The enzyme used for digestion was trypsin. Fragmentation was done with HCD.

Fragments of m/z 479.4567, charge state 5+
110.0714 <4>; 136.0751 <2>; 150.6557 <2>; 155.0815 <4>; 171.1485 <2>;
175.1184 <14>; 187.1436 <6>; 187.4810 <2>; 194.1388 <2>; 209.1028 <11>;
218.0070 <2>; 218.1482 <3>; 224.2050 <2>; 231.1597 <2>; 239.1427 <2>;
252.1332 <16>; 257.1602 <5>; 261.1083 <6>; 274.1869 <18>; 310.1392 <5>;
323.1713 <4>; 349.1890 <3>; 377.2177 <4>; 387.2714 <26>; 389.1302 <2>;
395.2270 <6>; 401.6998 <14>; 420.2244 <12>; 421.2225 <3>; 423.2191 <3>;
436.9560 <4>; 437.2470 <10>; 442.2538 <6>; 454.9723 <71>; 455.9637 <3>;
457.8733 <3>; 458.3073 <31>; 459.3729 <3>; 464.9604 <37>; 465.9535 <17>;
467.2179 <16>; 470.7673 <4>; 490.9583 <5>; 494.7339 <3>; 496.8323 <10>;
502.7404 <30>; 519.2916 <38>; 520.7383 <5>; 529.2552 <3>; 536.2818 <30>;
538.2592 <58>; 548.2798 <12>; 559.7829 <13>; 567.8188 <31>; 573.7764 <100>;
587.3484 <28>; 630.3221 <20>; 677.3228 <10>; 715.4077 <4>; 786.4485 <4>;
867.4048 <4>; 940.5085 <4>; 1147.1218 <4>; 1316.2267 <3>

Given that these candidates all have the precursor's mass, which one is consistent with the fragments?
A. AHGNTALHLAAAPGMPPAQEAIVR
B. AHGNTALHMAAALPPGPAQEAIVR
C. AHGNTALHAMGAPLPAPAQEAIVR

B, which is AHGNTALHMAAALPPGPAQEAIVR.

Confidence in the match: very strong
Peaks accounted for: imm(H) = 110.0714 | internal PG = 155.0815 | y1+ = 175.1184 | y3++ = 194.1388 | b2+ = 209.1028 | internal PPG = 252.1332 | y2-NH3+ = 257.1602 | y2+ = 274.1869 | internal PGPA = 323.1713 | internal PPGP = 349.1890 | y3+ = 387.2714 | b8++ = 401.6998 | internal PPGPA = 420.2244 | y8++ = 442.2538 | y4+ = 458.3073 | b9++ = 467.2179 | y9++ = 470.7673 | b10++ = 502.7404 | y10++ = 519.2916 | b11-H2O++ = 529.2552 | b11++ = 538.2592 | internal PPGPAQ = 548.2798 | y11++ = 567.8188 | b12++ = 573.7764 | y5+ = 587.3484 | b13++ = 630.3221 | y6+ = 715.4077 | y7+ = 786.4485 | y9+ = 940.5085